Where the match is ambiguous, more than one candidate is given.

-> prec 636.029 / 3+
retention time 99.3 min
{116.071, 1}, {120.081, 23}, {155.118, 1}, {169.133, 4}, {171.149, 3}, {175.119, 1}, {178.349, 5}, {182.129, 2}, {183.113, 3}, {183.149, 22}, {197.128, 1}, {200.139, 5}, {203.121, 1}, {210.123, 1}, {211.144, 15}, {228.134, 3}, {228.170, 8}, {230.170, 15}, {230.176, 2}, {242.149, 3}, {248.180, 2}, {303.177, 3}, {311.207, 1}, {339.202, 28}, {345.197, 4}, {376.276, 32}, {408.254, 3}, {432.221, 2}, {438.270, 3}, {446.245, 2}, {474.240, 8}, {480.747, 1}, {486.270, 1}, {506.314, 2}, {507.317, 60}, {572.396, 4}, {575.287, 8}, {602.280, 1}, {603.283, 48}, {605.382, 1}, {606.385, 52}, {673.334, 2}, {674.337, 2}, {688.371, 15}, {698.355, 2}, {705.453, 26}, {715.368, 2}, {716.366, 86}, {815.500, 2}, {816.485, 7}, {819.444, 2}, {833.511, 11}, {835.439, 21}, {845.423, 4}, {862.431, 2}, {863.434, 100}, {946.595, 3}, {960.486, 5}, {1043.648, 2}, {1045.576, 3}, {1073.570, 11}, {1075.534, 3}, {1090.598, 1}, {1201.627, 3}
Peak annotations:
ion	m/z
y1	376.276
y2	507.317
y3	606.385
y4	705.453
y5	833.511
y6	946.595
y7	1043.648
b1	345.197
b2	474.240
b3	603.283
b4	716.366
b5	863.434
b6	960.486
b7	1073.570
b8	1201.627
y5-NH3	816.485
b4-H2O	698.355
b5-H2O	845.423
a2	446.245
a3	575.287
a4	688.371
a5	835.439
a7	1045.576
internal PL-CO	183.149
internal QV-CO	200.139
internal PL	211.144
internal QV	228.134
internal LQ	242.149
internal PLQ	339.202
internal PLQV	438.270
internal FPLQ	486.270
imm. F	120.081
cleaved tag	230.170
Best match: (tmt)-DEELFPLQVVMK(tmt) (0.99)
Matched intensity: 90%
Bonds covered: 11 of 11
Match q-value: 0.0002

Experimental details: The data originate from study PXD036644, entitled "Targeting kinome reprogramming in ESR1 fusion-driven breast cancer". The study's record names Homo sapiens and Mus musculus. Sample conditions: material: patient-derived xenograft tumor; clinical group: ER-positive breast cancer; fraction: 04. The protein sample was treated with trypsin for digestion. Acquisition details: instrument LTQ Orbitrap, fragmentation HCD.